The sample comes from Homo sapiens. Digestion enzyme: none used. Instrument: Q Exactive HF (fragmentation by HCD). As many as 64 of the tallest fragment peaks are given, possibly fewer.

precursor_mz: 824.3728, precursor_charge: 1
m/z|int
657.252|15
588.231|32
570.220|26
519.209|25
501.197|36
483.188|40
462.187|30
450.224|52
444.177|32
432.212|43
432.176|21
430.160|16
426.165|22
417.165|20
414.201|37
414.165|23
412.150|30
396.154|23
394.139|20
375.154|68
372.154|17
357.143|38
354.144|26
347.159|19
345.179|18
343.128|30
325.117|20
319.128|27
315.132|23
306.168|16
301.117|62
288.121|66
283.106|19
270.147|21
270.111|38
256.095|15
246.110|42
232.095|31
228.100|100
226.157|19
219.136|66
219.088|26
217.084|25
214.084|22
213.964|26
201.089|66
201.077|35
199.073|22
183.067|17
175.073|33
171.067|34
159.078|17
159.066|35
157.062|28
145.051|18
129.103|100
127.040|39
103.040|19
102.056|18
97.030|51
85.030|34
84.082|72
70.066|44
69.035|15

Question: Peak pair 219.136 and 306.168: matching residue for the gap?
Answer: Here the gap is 87.032, a match for serine (S) with its residue mass of 87.032.

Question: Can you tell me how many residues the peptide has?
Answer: 9 residues.

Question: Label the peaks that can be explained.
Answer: Imm-E (102.056); b2 (175.073); internal SGS-H2O (214.084); y2 (219.136); internal SGS (232.095); b3 (246.110); internal SAE-H2O (270.111); internal SAE (288.121); y3 (306.168); internal SGSS (319.128); y4-H2O (345.179); a4 (347.159); b4-H2O (357.143); b4 (375.154); y5-H2O (432.212); b5-H2O (444.177); y5 (450.224); b5 (462.187); b6-H2O (501.197); b6 (519.209); b7-H2O (588.231)

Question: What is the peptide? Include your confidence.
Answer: SSAESGSSL (confidence 0.98)

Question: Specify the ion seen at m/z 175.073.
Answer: mz=175.073; ion=b2; description=the first 2 residues (SS), charge 1+